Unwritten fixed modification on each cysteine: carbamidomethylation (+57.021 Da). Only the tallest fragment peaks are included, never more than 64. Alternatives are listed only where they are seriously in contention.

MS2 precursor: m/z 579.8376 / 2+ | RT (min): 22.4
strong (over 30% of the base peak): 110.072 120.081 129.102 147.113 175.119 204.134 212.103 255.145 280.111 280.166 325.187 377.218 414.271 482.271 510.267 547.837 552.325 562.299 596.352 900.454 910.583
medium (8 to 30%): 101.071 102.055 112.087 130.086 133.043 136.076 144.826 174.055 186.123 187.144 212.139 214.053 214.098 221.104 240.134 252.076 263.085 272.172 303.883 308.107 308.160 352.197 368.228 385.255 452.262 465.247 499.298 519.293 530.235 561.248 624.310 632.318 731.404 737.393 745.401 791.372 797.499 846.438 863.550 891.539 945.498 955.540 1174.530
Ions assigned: y1-H2O at 129.102; y2 at 204.134; precursor-CH4SO(2+) at 547.837; y8 at 910.583; y1 at 147.113; y4 at 414.271; b8-CH4SO at 891.539; y1-NH3 at 130.086; b6 at 745.401; b5 at 632.318; y7 at 797.499; b8 at 955.540; y2-H2O at 186.123; immonium R-NH3 at 112.087
Match: TM(+15.99)LNRIPLGK (prob. 90%)
Modified residues: oxidation on M2 | Formula: C50H91N15O14S | Precursor mass error: +1.4 ppm | Bond coverage: 6 of 9 | Source protein: L-xylulose reductase (DCXR, Q7Z4W1) | Position in protein: 199-208 | Organism: Homo sapiens | Precursor neutral mass: 1157.661 Da

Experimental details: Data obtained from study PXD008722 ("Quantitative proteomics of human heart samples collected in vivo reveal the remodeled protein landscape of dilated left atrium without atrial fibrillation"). Organism: Homo sapiens. Experimental condition: material: right atrium biopsy; clinical group: mitral valve regurgitation; fraction: 7. Enzymatic digestion was performed using trypsin. Fragmentation was carried out by HCD, with Q Exactive as the instrument.